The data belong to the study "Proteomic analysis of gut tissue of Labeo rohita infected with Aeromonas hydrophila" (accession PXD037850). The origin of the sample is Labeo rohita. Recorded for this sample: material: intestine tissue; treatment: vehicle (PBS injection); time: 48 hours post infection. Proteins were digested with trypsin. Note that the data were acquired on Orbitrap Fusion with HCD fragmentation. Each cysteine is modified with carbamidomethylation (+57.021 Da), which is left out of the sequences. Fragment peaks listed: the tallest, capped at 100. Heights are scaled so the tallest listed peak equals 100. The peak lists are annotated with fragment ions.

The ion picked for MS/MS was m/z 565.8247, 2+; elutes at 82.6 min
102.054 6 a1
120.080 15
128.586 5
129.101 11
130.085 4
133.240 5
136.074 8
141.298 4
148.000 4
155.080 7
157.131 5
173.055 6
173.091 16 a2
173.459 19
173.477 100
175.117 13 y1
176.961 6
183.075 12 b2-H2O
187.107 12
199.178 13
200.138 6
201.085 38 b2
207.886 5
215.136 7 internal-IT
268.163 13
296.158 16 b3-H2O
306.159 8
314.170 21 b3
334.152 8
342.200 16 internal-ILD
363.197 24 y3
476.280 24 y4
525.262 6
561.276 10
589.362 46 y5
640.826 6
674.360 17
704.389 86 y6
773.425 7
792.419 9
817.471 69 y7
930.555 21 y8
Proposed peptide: EAILDLITSR (very strong, 99%)
Molecular formula: C49H87N13O17
Theoretical neutral mass: 1129.6343 Da
Share of listed intensity explained: 57%
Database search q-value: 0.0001
Order not fixed by the main ion series: E1-A2, T8-S9